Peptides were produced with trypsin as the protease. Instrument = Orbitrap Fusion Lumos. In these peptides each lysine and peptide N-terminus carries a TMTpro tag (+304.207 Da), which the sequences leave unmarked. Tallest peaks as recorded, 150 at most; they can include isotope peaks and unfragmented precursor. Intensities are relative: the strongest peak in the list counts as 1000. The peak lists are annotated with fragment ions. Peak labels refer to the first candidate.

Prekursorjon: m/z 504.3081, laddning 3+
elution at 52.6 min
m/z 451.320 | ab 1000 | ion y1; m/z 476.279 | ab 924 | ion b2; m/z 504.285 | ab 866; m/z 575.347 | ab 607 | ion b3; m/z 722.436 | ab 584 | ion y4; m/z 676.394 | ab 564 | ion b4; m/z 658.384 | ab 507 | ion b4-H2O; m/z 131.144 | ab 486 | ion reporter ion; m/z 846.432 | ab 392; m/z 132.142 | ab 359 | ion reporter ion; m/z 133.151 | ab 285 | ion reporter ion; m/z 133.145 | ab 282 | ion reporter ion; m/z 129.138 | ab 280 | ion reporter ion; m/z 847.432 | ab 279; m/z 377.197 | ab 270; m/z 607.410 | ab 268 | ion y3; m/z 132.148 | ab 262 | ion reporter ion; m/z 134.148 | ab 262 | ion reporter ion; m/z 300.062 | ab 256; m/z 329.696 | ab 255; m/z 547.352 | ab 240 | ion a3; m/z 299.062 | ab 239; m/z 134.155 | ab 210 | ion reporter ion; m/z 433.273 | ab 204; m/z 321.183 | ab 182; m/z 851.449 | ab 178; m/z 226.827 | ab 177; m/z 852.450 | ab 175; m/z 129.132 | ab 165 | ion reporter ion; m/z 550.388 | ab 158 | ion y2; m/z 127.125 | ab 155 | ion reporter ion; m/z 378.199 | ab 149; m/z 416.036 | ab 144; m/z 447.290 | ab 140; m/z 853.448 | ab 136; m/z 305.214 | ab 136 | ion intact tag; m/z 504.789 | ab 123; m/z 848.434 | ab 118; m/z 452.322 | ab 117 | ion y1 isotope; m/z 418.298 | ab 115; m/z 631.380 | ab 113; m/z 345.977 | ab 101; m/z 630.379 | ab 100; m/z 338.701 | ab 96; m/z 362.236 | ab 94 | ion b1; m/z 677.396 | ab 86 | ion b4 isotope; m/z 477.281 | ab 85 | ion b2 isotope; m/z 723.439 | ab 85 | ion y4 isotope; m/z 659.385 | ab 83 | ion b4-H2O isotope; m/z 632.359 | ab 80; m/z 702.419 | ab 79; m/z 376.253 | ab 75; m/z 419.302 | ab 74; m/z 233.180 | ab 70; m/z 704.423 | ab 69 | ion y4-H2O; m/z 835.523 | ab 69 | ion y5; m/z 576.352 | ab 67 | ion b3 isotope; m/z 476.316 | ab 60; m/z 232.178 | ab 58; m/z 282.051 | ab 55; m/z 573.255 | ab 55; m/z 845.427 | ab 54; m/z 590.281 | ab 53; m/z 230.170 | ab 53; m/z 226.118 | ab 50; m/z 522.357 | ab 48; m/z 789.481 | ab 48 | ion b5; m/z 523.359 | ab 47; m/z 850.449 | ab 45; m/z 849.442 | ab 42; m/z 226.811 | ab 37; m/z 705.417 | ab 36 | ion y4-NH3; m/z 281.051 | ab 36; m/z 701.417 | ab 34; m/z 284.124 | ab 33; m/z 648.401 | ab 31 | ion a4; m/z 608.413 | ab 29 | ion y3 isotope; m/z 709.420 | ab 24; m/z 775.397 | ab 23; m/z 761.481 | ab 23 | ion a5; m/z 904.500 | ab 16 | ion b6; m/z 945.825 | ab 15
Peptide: GNVTIN[Deamidated]GVK
Reliability: firm, 99%
PTMs: deamidation on N6
Precursor mass error: +0.8 ppm
Matched intensity: 59%
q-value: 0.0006
Order not fixed by the main ion series: none